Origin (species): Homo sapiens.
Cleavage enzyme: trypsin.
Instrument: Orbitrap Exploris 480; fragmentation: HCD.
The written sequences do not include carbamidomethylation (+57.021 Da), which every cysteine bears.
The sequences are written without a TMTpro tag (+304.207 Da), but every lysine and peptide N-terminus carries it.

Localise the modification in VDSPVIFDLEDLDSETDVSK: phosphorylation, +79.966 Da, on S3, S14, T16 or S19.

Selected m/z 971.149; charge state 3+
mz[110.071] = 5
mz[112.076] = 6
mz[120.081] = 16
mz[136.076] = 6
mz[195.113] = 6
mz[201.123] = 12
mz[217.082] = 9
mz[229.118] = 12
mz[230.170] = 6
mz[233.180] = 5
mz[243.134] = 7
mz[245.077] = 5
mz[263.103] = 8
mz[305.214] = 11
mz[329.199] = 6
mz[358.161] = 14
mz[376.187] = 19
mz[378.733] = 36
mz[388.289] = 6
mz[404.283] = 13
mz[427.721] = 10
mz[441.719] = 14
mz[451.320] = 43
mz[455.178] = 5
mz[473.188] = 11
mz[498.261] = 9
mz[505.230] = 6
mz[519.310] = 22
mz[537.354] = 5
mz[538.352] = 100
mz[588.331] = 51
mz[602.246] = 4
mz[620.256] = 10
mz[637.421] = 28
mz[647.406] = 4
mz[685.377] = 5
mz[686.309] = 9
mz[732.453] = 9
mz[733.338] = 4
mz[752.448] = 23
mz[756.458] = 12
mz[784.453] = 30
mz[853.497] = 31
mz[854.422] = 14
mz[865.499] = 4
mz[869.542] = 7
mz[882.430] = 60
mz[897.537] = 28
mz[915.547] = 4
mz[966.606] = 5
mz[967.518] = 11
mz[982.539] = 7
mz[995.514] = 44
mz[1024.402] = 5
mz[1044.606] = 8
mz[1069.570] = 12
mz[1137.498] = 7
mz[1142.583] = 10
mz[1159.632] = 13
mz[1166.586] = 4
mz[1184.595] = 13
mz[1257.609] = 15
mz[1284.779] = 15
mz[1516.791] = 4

The evidence from b5 at 882.430, b6 at 995.514 and b8 at 1257.609 fits S3 and not S14. Modification at S3 explains y5 at 853.497, b5 at 882.430 and b6 at 995.514; modification at T16 does not. Putting the modification on S3 matches y2 at 538.352, b5 at 882.430 and b6 at 995.514; putting it on S19 does not. The site of modification is S3; the peptide is VDS[Phospho]PVIFDLEDLDSETDVSK.

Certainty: 99%
Ions assigned:
mz,ion
120.081,imm(F)
201.123,DL-CO internal
217.082,SE internal
229.118,DL internal
243.134,LE internal
245.077,ED internal
263.103,FD internal
305.214,whole tag
358.161,DLE internal
376.187,IFD internal
404.283,b1
451.320,y1
473.188,DLED internal
505.230,FDLE internal
519.310,b2
538.352,y2
588.331,b3-H3PO4
637.421,y3
686.309,b3
752.448,y4
784.453,b5-H3PO4
853.497,y5
882.430,b5
897.537,b6-H3PO4
967.518,a6
982.539,y6
995.514,b6
1044.606,b7-H3PO4
1069.570,y7
1142.583,b7
1159.632,b8-H3PO4
1166.586,y8-H2O
1184.595,y8
1257.609,b8
1516.791,b11-H3PO4